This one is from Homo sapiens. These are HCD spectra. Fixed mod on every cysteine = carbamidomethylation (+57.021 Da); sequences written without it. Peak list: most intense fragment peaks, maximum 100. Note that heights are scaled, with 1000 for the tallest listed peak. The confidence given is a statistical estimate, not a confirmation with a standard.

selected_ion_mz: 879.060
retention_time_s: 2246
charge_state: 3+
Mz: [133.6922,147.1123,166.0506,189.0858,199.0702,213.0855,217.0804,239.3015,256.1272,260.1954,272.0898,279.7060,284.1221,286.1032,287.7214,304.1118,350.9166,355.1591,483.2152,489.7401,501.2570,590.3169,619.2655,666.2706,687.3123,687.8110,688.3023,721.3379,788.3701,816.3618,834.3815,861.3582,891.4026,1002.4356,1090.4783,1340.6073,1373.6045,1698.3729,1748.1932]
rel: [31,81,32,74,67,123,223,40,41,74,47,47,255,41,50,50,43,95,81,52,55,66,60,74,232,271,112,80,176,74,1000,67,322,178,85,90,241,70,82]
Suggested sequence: (carb)-ESESVSATEDLAPDAAQGEDNSEIK
Estimated confidence: 0.90
Competing matches: nothing close
Modifications: carbamylation on the N-terminus
Molecular formula: C105H167N29O50
Backbone bonds with an ion: 6 of 24
Source protein: Bridging integrator 2 (BIN2, Q9UBW5)
Location: 289-313
Precursor neutral mass: 2634.158 Da
Annotation: 834.3815 = y7+, 891.4026 = y8+, 687.8110 = y13++ iso1, 284.1221 = int(APD), 1373.6045 = y13+, 687.3123 = y13++, 217.0804 = int(SE), 1002.4356 = y9-NH3+, 213.0855 = int(PD), 688.3023 = y6-NH3+, 355.1591 = int(APDA), 483.2152 = int(PDAAQ), 147.1123 = y1+, 189.0858 = int(SE-CO), 816.3618 = y7-H2O+, 260.1954 = y2+, 199.0702 = int(SE-H2O), 590.3169 = y5+, 304.1118 = int(SES), 286.1032 = int(SES-H2O)